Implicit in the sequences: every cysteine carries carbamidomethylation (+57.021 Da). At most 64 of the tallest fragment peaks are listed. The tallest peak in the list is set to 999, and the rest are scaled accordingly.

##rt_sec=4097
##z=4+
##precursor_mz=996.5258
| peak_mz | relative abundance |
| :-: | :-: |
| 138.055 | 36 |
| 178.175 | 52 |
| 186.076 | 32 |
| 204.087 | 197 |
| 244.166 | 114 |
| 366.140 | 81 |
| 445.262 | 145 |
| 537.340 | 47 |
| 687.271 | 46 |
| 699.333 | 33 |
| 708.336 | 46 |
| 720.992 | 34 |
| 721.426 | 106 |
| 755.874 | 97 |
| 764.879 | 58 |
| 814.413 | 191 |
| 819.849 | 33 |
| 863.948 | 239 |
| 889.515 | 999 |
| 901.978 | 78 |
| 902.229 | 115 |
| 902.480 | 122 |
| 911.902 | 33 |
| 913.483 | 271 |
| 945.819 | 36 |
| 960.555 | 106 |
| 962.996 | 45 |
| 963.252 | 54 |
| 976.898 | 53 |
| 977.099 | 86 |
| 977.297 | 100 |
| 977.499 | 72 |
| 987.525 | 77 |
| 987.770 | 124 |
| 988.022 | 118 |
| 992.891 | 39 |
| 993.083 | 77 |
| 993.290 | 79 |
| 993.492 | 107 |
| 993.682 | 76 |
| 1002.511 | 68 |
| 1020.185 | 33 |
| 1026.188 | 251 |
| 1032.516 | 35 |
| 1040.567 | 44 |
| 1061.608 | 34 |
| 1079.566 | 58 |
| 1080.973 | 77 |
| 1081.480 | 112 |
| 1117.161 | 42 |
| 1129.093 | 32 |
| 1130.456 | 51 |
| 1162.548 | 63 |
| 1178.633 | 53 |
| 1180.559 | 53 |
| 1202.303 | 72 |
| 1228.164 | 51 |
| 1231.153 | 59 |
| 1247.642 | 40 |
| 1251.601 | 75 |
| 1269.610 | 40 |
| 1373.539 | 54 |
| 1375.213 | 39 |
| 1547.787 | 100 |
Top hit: QDQSVQKEEELTLVVVPRPEGVGTESSTAPAPSPPVPK
P(correct): 0.90
Molecular formula: C173H284N46O61
Precursor mass error: +5.2 ppm
Bond coverage: 14 of 37
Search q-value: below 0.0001
Protein: Capping protein inhibiting regulator of actin like (Cracdl, E9Q3M9)
Taxon: Mus musculus
Observed mass: 3982.074 Da
Residues the ladder does not order: Q1-K7, E8-T12, P17-V22, G23-S26, P30-A31, P32-S33, P34-V36, P37-K38
Explained peaks: y2 = 244.166; y9++ = 445.262; y5 = 537.340; b12-H2O++ = 699.333; b12++ = 708.336; y7 = 721.426; b13-H2O++ = 755.874; b13++ = 764.879; b7 = 814.413; b15++ = 863.948; y9 = 889.515; b16++ = 913.483; b26+++ = 945.819; y10 = 960.555; y11 = 1061.608; y22++ = 1079.566; y23++ = 1129.093; y24++ = 1178.633; y25++ = 1228.164; b22++ = 1231.153; b29++ = 1547.787

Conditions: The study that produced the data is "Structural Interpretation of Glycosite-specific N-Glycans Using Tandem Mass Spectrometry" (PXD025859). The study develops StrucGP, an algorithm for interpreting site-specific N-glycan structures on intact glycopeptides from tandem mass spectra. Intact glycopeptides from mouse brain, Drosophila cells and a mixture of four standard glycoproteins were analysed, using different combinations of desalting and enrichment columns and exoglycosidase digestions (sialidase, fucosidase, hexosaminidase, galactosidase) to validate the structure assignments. Conditions of this sample: organism: Mus musculus; material: brain; treatment: untreated; extract: MAX glycopeptide enrichment. The digestion used trypsin. MS/MS on Orbitrap Fusion Lumos, fragmentation by HCD.